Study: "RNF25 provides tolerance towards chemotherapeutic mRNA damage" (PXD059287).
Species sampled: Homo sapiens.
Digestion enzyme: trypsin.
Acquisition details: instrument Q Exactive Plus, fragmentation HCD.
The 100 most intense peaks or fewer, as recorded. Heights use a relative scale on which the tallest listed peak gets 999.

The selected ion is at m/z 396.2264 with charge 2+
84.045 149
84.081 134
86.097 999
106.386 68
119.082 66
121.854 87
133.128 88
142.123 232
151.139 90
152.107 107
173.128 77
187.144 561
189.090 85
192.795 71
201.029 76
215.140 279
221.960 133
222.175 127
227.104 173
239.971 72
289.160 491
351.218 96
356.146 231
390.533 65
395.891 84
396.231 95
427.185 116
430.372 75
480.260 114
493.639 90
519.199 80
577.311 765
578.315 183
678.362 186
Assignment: ITPEEAK(+4) [99%]
Mods: a SILAC label on K7
Formula: C34H54[2H]4N8O13
Calculated monoisotopic mass: 790.4374 Da
Precursor error: +1.0 ppm
Bond coverage: 6 of 6
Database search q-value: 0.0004
Protein: Small ribosomal subunit protein eS4, X isoform (RPS4X, P62701)
Organism: Homo sapiens
Observed mass: 790.438 Da
Order not shown by the fragments: none
Annotation:
immonium E-H2O 84.045
immonium L/I 86.097
y1-H2O 133.128
y1 151.139
a2 187.144
b2 215.140
y2 222.175
int PE 227.104
y5++ 289.160
y3 351.218
int PEE 356.146
int PEEA 427.185
y4 480.260
y5 577.311
y5 M+1 578.315
y6 678.362